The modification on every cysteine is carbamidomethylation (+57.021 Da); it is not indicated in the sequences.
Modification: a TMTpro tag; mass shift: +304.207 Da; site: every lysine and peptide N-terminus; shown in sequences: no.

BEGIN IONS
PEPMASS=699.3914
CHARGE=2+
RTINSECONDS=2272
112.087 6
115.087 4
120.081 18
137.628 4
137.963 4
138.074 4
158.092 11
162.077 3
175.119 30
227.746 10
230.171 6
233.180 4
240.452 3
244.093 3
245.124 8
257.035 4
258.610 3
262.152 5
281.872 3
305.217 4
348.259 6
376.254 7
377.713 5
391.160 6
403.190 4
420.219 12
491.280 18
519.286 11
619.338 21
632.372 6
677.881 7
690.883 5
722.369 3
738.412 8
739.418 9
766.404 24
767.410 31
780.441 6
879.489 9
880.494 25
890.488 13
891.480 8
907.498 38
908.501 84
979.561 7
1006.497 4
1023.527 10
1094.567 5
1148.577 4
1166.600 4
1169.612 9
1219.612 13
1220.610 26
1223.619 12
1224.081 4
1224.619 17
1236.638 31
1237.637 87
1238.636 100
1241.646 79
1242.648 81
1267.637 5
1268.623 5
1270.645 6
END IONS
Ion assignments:
* 907.498 = y8
* 175.119 = y1
* 766.404 = b4
* 619.338 = b3
* 120.081 = Imm-F
* 491.280 = b2
* 420.219 = y4
* 519.286 = y5
* 158.092 = y1-NH3
* 879.489 = b5
* 738.412 = a4
* 245.124 = y2-NH3
* 376.254 = b1
* 112.087 = Imm-R-NH3
* 348.259 = a1
* 391.160 = DQF internal
* 632.372 = y6
* 690.883 = prec-NH3^2
* 262.152 = y2
* 305.217 = intact tag
* 403.190 = y4-NH3
Best candidate: ADQFLVGTSR (confidence 99%)
Modified residues: only the fixed ones
Elemental formula: C55[13C]7H101N15[15N]2O19
Monoisotopic mass: 1396.7635 Da
Mass error: +3.4 ppm
Intensity explained: 25%
Precursor neutral mass: 1396.768 Da

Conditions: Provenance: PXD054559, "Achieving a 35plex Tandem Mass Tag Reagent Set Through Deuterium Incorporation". The sample under study is from Homo sapiens. Recorded for this sample: material: cells. Proteolysis: trypsin. MS2 fragmentation method: HCD.